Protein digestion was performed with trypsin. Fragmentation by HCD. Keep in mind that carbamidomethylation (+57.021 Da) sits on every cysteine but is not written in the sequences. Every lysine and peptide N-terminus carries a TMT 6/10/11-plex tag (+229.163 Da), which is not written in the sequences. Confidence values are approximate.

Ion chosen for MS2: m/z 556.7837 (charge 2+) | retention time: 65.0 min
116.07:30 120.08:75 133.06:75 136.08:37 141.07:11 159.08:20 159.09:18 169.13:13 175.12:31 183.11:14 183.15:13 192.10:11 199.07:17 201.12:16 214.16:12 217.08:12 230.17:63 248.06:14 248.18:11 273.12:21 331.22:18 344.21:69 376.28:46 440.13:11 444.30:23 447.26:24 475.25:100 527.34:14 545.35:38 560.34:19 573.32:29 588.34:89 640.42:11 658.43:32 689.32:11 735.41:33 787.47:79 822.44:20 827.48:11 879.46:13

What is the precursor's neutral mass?
The expression (m/z − 1.00728) × 2 evaluates to 1111.553 Da.

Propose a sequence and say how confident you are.
NMLFSGTN
Assignment confidence: firm
Alternatives: none close

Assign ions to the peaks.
{"133.06": "y1", "344.21": "b1", "475.25": "b2", "588.34": "b3", "735.41": "b4", "822.44": "b5", "879.46": "b6", "217.08": "y2-NH3", "273.12": "y3-H2O", "447.26": "a2", "560.34": "a3", "141.07": "internal GT-H2O", "159.08": "internal GT", "120.08": "immonium F", "230.17": "cleaved tag"}

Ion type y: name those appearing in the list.
y1.